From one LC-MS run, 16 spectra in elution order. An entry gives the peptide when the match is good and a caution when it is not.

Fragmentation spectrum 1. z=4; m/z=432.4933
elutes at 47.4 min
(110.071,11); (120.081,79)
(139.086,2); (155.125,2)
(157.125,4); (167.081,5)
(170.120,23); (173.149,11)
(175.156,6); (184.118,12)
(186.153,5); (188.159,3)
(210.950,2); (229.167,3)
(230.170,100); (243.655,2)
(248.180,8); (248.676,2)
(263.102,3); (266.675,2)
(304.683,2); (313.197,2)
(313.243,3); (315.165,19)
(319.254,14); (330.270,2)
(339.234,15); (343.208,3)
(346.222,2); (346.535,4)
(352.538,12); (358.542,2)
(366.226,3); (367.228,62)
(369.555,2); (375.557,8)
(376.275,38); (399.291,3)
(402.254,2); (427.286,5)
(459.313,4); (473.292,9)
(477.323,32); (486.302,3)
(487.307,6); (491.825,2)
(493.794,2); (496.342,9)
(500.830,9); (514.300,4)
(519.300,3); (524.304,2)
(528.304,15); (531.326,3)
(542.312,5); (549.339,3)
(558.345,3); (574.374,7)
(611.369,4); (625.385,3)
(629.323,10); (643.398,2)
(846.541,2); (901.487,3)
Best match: (+229.16)-HFDK(+229.16)S(+79.97)PTK(+229.16)
Chance of being right: 99%
Precursor error: +1.0 ppm
Cleavages seen: 7 of 7
Species: Homo sapiens
What each peak is:
110.071 → H immonium
120.081 → F immonium
184.118 → b1(2+)
230.170 → tag ion
263.102 → internal FD
315.165 → b3(2+)
339.234 → a1
367.228 → b1
376.275 → y1
459.313 → y2-18
473.292 → internal DK(+229.16)
477.323 → y2
486.302 → a2
493.794 → b4(2+)
500.830 → y5-98(2+)
514.300 → b2
528.304 → b5-98(2+)
558.345 → y6-98(2+)
574.374 → y3
629.323 → b3
643.398 → y4-98

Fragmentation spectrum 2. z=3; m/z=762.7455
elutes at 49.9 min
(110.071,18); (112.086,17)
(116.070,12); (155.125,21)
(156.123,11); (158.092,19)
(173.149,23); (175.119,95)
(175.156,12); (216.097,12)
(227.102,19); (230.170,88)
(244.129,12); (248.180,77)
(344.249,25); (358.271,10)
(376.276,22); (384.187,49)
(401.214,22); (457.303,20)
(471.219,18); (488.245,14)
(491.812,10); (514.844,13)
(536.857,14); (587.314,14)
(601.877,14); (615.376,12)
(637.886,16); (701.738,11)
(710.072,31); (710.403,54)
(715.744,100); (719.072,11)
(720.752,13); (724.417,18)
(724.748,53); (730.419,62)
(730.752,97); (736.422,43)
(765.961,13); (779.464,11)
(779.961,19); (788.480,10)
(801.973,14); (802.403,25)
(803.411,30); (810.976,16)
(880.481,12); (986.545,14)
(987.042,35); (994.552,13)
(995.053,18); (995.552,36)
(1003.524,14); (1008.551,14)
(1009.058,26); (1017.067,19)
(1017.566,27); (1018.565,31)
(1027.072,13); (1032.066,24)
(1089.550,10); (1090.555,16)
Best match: (+229.16)-RK(+229.16)TS(+79.97)SVSSISQVSPER
Chance of being right: 70%
Next best: (+229.16)-RK(+229.16)T(+79.97)SSVSSISQVSPER (15%); another sequence or form (15%)
Species: Homo sapiens
What each peak is under the best match:
112.086 → R-17 immonium
158.092 → y1-17
175.119 → y1
230.170 → tag ion
384.187 → y3-17
401.214 → y3
457.303 → b4-98(2+)
471.219 → y4-17
488.245 → y4
587.314 → y5
802.403 → y7
994.552 → b4-17
1089.550 → y10

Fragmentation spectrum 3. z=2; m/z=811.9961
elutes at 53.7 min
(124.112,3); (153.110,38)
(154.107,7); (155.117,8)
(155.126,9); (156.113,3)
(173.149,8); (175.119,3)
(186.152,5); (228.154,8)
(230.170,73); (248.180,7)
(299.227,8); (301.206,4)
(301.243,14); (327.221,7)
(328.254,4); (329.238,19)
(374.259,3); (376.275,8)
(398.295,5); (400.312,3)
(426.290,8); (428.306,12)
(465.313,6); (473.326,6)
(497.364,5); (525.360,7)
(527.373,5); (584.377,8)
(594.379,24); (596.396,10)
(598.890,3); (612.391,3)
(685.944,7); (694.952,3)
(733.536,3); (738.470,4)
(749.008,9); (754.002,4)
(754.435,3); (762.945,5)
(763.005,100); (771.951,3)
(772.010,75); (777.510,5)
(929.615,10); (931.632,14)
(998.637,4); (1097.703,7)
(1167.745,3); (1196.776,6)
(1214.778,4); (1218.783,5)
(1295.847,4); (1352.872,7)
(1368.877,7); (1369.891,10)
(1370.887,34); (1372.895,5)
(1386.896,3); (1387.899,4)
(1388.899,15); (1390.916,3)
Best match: (+229.16)-VPVS(+79.97)K(+229.16)TPK(+229.16)
Chance of being right: 70%
Next best: (+229.16)-VPVSK(+229.16)T(+79.97)PK(+229.16) (25%)
Species: Homo sapiens
What each peak is under the best match:
230.170 → tag ion
301.243 → a1
329.238 → b1
376.275 → y1
398.295 → a2
426.290 → b2
473.326 → y2
497.364 → a3
525.360 → b3
594.379 → b4-98
598.890 → y7-98(2+)
763.005 → parent-98(2+)
931.632 → y4
1196.776 → y7-98

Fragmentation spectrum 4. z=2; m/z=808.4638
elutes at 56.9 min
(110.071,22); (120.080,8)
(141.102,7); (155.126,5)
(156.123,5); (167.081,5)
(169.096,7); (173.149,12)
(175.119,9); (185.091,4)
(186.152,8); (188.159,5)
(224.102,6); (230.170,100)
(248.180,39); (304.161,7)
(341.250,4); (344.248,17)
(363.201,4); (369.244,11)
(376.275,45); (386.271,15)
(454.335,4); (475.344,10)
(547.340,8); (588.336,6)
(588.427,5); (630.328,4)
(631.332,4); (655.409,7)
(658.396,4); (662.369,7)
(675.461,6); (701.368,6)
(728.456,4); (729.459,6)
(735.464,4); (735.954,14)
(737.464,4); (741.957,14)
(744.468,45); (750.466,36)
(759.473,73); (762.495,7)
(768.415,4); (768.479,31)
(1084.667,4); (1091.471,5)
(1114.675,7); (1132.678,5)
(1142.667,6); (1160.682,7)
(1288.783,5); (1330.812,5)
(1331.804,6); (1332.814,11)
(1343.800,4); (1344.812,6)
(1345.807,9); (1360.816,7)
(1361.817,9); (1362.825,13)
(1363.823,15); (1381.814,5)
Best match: (+229.16)-RISS(+79.97)TSSLVK(+229.16)
Chance of being right: 50%
Next best: (+229.16)-RIS(+79.97)STSSLVK(+229.16) (25%); (+229.16)-RISST(+79.97)SSLVK(+229.16) (20%)
Species: Homo sapiens
What each peak is under the best match:
230.170 → tag ion
376.275 → y1
386.271 → b1
475.344 → y2
588.427 → y3
655.409 → b4-98
675.461 → y4
759.473 → parent-98(2+)
762.495 → y5
1132.678 → y9-98
1142.667 → b9-98

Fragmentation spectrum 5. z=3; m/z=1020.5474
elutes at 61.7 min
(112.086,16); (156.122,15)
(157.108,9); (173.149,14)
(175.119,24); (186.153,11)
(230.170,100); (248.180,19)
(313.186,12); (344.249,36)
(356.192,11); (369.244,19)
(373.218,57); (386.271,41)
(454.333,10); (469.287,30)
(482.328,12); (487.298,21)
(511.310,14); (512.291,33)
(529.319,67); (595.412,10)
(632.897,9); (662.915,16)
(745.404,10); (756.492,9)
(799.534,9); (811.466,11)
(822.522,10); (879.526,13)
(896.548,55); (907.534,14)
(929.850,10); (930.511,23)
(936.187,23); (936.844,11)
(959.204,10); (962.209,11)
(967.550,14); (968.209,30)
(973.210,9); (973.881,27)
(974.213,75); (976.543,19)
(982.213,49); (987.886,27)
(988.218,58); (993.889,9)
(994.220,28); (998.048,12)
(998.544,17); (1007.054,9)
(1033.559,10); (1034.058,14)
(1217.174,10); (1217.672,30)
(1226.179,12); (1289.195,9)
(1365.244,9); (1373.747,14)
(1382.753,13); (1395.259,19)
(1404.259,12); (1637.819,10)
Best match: (+229.16)-RILGSAS(+79.97)PEEEQEK(+229.16)PILDRPTR
Chance of being right: 90%
Precursor error: -0.5 ppm
Cleavages seen: 7 of 21
Species: Homo sapiens
What each peak is:
112.086 → R-17 immonium
157.108 → y1-18
175.119 → y1
230.170 → tag ion
356.192 → y3-17
373.218 → y3
386.271 → b1
482.328 → b2-17
511.310 → y4-18
512.291 → y4-17
529.319 → y4
595.412 → b3-17
662.915 → y9(2+)
756.492 → b5
896.548 → b7-98
987.886 → parent-98(3+)
988.218 → parent-98(3+) 13C
998.048 → b14-98(2+)
998.544 → b14-98(2+) 13C
1033.559 → y15(2+)
1034.058 → y15(2+) 13C
1217.174 → b18-98(2+)
1637.819 → b13-98

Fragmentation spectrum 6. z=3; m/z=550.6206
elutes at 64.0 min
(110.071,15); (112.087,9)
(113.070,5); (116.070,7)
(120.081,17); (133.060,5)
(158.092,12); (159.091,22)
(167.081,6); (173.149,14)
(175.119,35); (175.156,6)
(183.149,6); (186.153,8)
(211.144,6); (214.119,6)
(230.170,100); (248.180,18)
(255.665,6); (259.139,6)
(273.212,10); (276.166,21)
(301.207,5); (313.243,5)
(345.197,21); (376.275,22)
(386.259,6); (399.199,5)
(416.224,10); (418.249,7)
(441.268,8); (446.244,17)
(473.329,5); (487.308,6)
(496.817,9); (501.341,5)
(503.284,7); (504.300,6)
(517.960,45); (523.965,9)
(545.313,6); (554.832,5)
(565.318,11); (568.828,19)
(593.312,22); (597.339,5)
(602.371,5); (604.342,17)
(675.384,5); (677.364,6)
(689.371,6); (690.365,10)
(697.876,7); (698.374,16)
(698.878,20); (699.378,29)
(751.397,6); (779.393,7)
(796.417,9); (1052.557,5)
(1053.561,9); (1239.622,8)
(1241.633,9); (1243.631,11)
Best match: (+229.16)-DTFWK(+229.16)GT(+79.97)TR
Chance of being right: 98%
Precursor error: +1.2 ppm
Cleavages seen: 8 of 8
Species: Homo sapiens
What each peak is:
112.087 → R-17 immonium
120.081 → F immonium
158.092 → y1-17
159.091 → W immonium
175.119 → y1
230.170 → tag ion
259.139 → y2-17
276.166 → y2
345.197 → b1
416.224 → y4-98
418.249 → a2
446.244 → b2
517.960 → parent-98(3+)
565.318 → a3
568.828 → b5(2+)
593.312 → b3
597.339 → b6(2+)
604.342 → y8-98(2+)
751.397 → a4
779.393 → b4

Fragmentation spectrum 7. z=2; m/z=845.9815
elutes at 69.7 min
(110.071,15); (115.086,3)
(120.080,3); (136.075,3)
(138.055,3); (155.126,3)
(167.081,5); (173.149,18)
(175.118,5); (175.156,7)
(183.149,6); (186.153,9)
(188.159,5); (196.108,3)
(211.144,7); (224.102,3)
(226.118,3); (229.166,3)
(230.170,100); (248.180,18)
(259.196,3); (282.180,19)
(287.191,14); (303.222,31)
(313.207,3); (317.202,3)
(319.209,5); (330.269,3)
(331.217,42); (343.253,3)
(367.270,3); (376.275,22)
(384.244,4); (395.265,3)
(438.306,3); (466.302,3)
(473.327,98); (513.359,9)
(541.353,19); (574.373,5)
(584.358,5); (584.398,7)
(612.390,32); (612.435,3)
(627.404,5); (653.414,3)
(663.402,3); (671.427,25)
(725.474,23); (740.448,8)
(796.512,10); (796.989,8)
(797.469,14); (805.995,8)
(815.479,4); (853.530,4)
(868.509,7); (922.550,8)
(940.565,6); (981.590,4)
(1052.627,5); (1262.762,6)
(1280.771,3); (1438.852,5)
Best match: (+229.16)-TPLALAGS(+79.97)PTPK(+229.16)
Chance of being right: 99%
Precursor error: +0.7 ppm
Cleavages seen: 10 of 11
Species: Homo sapiens
What each peak is:
183.149 → internal PL-28
211.144 → internal PL
230.170 → tag ion
282.180 → internal PLA
303.222 → a1
331.217 → b1
376.275 → y1
395.265 → internal PLAL
466.302 → internal PLALA
473.327 → y2
513.359 → a3
541.353 → b3
574.373 → y3
584.398 → a4
612.390 → b4
653.414 → y4-18
671.427 → y4
725.474 → b5
740.448 → y5-98
796.512 → b6
796.989 → parent-98(2+)
797.469 → y6-98
853.530 → b7
868.509 → y7-98
922.550 → b8-98
981.590 → y8-98
1052.627 → y9-98
1262.762 → y11-98

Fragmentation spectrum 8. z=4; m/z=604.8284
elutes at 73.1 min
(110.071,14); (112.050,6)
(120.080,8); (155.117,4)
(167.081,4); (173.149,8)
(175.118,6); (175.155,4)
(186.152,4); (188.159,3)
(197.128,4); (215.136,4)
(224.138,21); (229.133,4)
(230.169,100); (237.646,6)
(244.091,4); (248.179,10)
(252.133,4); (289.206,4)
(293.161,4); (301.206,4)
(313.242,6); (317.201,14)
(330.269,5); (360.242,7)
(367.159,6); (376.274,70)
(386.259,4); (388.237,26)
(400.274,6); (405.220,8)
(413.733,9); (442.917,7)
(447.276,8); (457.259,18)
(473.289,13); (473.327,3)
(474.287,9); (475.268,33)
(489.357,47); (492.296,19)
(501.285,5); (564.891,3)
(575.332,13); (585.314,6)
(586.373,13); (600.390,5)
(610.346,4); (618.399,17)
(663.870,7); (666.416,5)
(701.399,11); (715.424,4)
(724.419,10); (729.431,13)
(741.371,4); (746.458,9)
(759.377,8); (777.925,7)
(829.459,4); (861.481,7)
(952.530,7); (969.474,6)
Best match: (+229.16)-SAS(+79.97)QSSLDK(+229.16)LDQELK(+229.16)
Chance of being right: 40%
Next best: (+229.16)-SASQS(+79.97)SLDK(+229.16)LDQELK(+229.16) (35%); (+229.16)-SASQSS(+79.97)LDK(+229.16)LDQELK(+229.16) (25%)
Species: Homo sapiens
What each peak is under the best match:
230.169 → tag ion
289.206 → a1
317.201 → b1
360.242 → a2
376.274 → y1
388.237 → b2
457.259 → b3-98
489.357 → y2
585.314 → b4-98
586.373 → internal LDK(+229.16)
600.390 → y3-18
618.399 → y3
666.416 → y7(2+)
701.399 → internal DK(+229.16)LD
729.431 → y4-17
746.458 → y4
759.377 → b6-98
861.481 → y5

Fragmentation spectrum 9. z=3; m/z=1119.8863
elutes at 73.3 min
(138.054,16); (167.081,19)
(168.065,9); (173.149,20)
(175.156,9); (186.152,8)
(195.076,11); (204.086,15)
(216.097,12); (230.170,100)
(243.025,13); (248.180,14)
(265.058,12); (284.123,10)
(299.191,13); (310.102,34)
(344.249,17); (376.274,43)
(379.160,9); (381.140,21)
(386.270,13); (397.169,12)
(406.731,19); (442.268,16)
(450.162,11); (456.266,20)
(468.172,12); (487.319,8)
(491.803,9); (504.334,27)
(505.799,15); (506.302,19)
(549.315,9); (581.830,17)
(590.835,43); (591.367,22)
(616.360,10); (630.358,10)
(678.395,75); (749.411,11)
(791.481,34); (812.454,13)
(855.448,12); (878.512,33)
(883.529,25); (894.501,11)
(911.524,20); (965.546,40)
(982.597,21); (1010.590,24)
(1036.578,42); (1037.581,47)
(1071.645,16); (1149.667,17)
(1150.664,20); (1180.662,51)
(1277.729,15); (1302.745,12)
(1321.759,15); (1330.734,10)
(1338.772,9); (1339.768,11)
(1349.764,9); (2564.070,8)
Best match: (+229.16)-RTPNNVVST(+79.97)PAPS(+79.97)PDASQLASSLSSQK(+229.16)
Chance of being right: 70%
Next best: (+229.16)-RTPNNVVST(+79.97)PAPSPDAS(+79.97)QLASSLSSQK(+229.16) (30%)
Species: Homo sapiens
What each peak is under the best match:
216.097 → internal SQ
230.170 → tag ion
265.058 → internal PS(+79.97)
284.123 → internal PDA
376.274 → y1
386.270 → b1
406.731 → b5(2+)
456.266 → b6(2+)
487.319 → b2
504.334 → y2
505.799 → b7(2+)
506.302 → b7(2+) 13C
549.315 → b8(2+)
590.835 → b9-98(2+)
591.367 → y3
630.358 → y10-18(2+)
678.395 → y4
791.481 → y5
812.454 → b5
878.512 → y6
883.529 → a6
894.501 → b6-17
911.524 → b6
965.546 → y7
982.597 → a7
1010.590 → b7
1036.578 → y8
1037.581 → y8 13C
1149.667 → y9
1150.664 → y9 13C
1180.662 → b9-98
1277.729 → y10

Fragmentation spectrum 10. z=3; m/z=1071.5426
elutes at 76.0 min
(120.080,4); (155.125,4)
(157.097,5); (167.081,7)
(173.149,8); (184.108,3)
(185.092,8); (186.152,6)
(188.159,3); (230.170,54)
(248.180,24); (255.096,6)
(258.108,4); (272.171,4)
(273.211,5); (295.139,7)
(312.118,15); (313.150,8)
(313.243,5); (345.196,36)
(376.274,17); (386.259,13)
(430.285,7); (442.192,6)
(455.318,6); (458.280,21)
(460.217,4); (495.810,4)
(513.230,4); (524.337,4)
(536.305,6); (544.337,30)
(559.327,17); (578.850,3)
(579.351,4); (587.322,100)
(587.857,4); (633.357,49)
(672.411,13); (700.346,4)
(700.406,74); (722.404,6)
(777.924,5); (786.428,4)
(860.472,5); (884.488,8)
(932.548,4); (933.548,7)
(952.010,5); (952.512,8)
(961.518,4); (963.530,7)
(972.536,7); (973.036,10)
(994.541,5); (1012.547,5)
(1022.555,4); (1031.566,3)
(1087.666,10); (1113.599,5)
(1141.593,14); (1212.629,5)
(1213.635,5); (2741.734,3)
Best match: (+229.16)-DLELPSQEAPSFQGTES(+79.97)PK(+229.16)PC(+57.02)K(+229.16)
Chance of being right: 85%
Next best: (+229.16)-DLELPSQEAPSFQGT(+79.97)ESPK(+229.16)PC(+57.02)K(+229.16) (10%)
Precursor error: -0.7 ppm
Cleavages seen: 13 of 21
Species: Homo sapiens
What each peak is under the best match:
120.080 → F immonium
157.097 → internal PS-28
167.081 → internal PS-18
185.092 → internal PS
230.170 → tag ion
258.108 → internal QE
295.139 → internal PSQ-18
313.150 → internal PSQ
345.196 → b1
376.274 → y1
430.285 → a2
442.192 → internal PSQE
455.318 → internal PK(+229.16)
458.280 → b2
460.217 → internal PSFQ
495.810 → y4(2+)
513.230 → internal PSQEA
536.305 → y2
544.337 → y5(2+)
559.327 → a3
578.850 → y6-98(2+)
579.351 → y6-98(2+) 13C
587.322 → b3
633.357 → y3
672.411 → a4
700.406 → b4
722.404 → y9-98(2+)
786.428 → y10-98(2+)
884.488 → b6
952.010 → y13-98(2+)
952.512 → y13-98(2+) 13C
994.541 → b7-18
1012.547 → b7
1087.666 → y5
1113.599 → a8
1141.593 → b8
1212.629 → b9
1213.635 → b9 13C

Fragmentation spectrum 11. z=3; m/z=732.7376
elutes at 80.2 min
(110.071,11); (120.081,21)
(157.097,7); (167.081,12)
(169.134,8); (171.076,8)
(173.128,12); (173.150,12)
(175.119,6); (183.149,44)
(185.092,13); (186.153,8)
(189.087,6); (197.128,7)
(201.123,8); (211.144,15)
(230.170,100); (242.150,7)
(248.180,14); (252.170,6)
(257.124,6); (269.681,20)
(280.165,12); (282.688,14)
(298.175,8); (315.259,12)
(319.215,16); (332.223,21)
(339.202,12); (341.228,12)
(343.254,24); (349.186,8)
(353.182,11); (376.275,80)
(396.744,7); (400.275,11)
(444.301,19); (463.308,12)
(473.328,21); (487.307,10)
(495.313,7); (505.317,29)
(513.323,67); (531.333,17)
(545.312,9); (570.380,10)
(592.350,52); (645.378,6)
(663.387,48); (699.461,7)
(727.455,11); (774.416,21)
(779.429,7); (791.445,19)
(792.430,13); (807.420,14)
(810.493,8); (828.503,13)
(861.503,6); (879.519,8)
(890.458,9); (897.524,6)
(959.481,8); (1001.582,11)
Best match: (+229.16)-LTSPVTSIS(+79.97)PIQASEK(+229.16)
Chance of being right: 75%
Next best: (+229.16)-LTSPVTS(+79.97)ISPIQASEK(+229.16) (20%)
Species: Homo sapiens
What each peak is under the best match:
157.097 → internal SP-28
167.081 → internal SP-18
169.134 → internal PV-28
171.076 → internal TS-18
173.128 → internal VT-28
183.149 → internal PI-28
185.092 → internal SP
189.087 → internal TS
197.128 → internal PV
201.123 → internal VT
211.144 → internal PI
230.170 → tag ion
242.150 → internal IQ
280.165 → internal PVT-18
298.175 → internal PVT
315.259 → a1
339.202 → internal PIQ
343.254 → b1
376.275 → y1
444.301 → b2
487.307 → y2-18
505.317 → y2
513.323 → b3-18
531.333 → b3
592.350 → y3
645.378 → y4-18
663.387 → y4
699.461 → a5
727.455 → b5
774.416 → y5-17
791.445 → y5
810.493 → b6-18
828.503 → b6
897.524 → b7-18
1001.582 → y7

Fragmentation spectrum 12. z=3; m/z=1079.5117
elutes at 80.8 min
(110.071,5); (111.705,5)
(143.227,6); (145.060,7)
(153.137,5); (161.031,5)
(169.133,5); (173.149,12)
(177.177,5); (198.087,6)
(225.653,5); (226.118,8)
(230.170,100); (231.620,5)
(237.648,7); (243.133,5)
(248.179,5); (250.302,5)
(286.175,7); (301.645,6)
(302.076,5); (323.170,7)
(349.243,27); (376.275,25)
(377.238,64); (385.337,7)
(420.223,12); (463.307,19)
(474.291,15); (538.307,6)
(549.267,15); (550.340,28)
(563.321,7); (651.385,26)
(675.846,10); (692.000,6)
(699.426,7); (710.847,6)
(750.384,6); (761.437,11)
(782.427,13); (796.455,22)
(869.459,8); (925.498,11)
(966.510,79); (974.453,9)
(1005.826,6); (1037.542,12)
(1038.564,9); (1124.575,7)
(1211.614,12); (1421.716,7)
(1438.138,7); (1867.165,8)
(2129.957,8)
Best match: (+229.16)-FPPPQELS(+79.97)QDSFGSQASSAPSMTSSK(+229.16)
Chance of being right: 85%
Next best: (+229.16)-FPPPQELSQDS(+79.97)FGSQASSAPSMTSSK(+229.16) (5%)
Precursor error: -0.5 ppm
Cleavages seen: 14 of 25
Species: Homo sapiens
What each peak is under the best match:
145.060 → internal GS
226.118 → internal PQ
230.170 → tag ion
243.133 → internal EL
323.170 → internal PPQ
349.243 → a1
376.275 → y1
377.238 → b1
420.223 → internal PPPQ
463.307 → y2
474.291 → b2
549.267 → internal PPPQE
550.340 → y3
651.385 → y4
782.427 → y5
796.455 → b5
869.459 → y6
925.498 → b6
966.510 → y7
1037.542 → y8
1124.575 → y9
1211.614 → y10

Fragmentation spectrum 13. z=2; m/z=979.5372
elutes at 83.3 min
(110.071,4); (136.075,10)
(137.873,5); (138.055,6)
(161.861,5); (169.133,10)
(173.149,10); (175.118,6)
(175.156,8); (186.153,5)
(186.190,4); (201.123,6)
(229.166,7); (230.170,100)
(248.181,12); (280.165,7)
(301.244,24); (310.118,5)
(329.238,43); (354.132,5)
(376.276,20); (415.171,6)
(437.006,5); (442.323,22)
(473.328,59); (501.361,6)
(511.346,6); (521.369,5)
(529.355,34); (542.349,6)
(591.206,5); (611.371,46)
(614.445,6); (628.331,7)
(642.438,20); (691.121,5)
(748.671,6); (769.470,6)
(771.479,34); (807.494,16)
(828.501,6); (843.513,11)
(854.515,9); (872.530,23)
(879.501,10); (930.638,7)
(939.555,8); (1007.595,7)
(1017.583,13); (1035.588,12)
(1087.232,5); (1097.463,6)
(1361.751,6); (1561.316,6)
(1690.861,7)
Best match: (+229.16)-VLSLETYPVSS(+79.97)PK(+229.16)
Chance of being right: 95%
Precursor error: +1.0 ppm
Cleavages seen: 9 of 12
Species: Homo sapiens
What each peak is:
136.075 → Y immonium
201.123 → internal LS
230.170 → tag ion
301.244 → a1
329.238 → b1
376.276 → y1
442.323 → b2
473.328 → y2
501.361 → a3
511.346 → b3-18
529.355 → b3
542.349 → y3-98
614.445 → a4
642.438 → b4
771.479 → b5
854.515 → b6-18
872.530 → b6
1007.595 → a7
1017.583 → b7-18
1035.588 → b7

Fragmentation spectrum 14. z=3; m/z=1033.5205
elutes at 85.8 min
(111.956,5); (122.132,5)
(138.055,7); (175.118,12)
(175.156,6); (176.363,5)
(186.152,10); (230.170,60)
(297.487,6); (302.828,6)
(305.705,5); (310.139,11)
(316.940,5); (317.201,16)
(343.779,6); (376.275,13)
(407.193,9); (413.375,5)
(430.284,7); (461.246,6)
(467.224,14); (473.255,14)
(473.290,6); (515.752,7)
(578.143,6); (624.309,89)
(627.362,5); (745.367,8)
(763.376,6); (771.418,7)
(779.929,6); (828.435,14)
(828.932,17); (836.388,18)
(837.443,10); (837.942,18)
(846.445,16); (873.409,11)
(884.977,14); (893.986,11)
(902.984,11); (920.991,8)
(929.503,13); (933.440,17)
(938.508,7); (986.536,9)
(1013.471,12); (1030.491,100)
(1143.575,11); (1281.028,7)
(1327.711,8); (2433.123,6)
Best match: (+229.16)-SSS(+79.97)TGNLLDK(+229.16)DDLAIPPPDYGAASR
Chance of being right: 50%
Next best: (+229.16)-SS(+79.97)STGNLLDK(+229.16)DDLAIPPPDYGAASR (30%); (+229.16)-SSST(+79.97)GNLLDK(+229.16)DDLAIPPPDYGAASR (15%)
Species: Homo sapiens
What each peak is under the best match:
175.118 → y1
230.170 → tag ion
310.139 → internal PPD
317.201 → b1
407.193 → internal PPPD
461.246 → y5
467.224 → y9(2+)
473.255 → b3-98
473.290 → internal DK(+229.16)
515.752 → y10(2+)
624.309 → y6
745.367 → b6-98
779.929 → b11-98(2+)
836.388 → y8
837.443 → b12-98(2+)
837.942 → b12-98(2+) 13C
893.986 → b13-98(2+)
929.503 → b14-98(2+)
933.440 → y9
1013.471 → y10-17
1030.491 → y10
1143.575 → y11

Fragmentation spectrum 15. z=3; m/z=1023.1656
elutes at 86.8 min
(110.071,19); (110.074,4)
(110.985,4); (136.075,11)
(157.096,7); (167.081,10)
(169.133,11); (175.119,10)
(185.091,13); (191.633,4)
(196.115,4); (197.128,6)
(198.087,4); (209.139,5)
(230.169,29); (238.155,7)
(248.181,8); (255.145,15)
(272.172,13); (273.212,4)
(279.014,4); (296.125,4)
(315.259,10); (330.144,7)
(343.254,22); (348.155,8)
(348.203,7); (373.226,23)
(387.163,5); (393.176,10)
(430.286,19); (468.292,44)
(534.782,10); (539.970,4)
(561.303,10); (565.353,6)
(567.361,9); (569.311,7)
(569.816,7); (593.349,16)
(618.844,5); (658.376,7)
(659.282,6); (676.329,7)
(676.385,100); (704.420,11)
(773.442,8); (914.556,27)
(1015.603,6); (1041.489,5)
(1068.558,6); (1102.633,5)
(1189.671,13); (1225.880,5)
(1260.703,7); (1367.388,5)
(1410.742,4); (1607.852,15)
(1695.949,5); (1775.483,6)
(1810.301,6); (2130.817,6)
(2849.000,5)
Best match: (+229.16)-ISYT(+79.97)PPES(+79.97)PVPSYASSTPLHVPVPR
Chance of being right: 98%
Precursor error: +1.4 ppm
Cleavages seen: 14 of 24
Species: Homo sapiens
What each peak is:
110.071 → H immonium
136.075 → Y immonium
157.096 → internal PS-28
167.081 → internal PS-18
169.133 → internal PV-28
175.119 → y1
185.091 → internal PS
197.128 → internal PV
230.169 → tag ion
255.145 → y2-17
272.172 → y2
315.259 → a1
330.144 → internal PSY-18
343.254 → b1
348.155 → internal PSY
348.203 → internal PLH
430.286 → b2
468.292 → y4
565.353 → a3
567.361 → y5
593.349 → b3
676.385 → b4-98
704.420 → y6
773.442 → b5-98
914.556 → y8
1015.603 → y9
1102.633 → y10
1189.671 → y11
1260.703 → y12
1607.852 → y15

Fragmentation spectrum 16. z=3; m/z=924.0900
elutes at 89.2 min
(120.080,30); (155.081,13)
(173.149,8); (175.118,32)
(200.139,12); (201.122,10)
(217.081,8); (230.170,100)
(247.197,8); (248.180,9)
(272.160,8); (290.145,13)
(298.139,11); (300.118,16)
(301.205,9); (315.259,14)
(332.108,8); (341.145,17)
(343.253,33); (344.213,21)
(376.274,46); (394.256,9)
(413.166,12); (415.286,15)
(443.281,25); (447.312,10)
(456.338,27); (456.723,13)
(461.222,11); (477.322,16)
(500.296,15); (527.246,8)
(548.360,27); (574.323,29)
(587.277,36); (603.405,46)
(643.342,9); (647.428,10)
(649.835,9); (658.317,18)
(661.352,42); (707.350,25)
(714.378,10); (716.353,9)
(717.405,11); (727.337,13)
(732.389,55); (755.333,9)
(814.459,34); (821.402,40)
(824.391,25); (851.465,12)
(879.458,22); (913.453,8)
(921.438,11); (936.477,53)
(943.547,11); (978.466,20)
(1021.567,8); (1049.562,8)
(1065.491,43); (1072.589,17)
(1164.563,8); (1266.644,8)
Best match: (+229.16)-NVMSAFGLTDDQVSGPPS(+79.97)APAEDR
Chance of being right: 99%
Precursor error: -1.4 ppm
Cleavages seen: 12 of 23
Species: Homo sapiens
What each peak is:
120.080 → F immonium
155.081 → internal GP
175.118 → y1
217.081 → internal TD
230.170 → tag ion
272.160 → internal GLT
290.145 → y2
298.139 → internal PAE
332.108 → internal TDD
344.213 → b1
413.166 → internal PAED
415.286 → a2
443.281 → b2
461.222 → y9-98(2+)
574.323 → b3
587.277 → y5
643.342 → b4-18
658.317 → y6
661.352 → b4
714.378 → b5-18
727.337 → y7-98
732.389 → b5
824.391 → y8-98
851.465 → a6
879.458 → b6
921.438 → y9-98
936.477 → b7
978.466 → y10-98
1021.567 → a8
1049.562 → b8
1065.491 → y11-98
1164.563 → y12-98

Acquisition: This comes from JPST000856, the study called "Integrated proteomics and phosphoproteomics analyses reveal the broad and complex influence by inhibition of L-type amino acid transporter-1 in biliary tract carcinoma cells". The sample was prepared from Homo sapiens. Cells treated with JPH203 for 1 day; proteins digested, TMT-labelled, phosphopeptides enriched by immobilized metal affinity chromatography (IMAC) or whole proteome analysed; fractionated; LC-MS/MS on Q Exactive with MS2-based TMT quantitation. Sample conditions: strain: HuCCT1; material: biliary tract cancer cells; extract: IMAC phosphopeptide enrichment. Protein cleavage by trypsin. MS used: Q Exactive.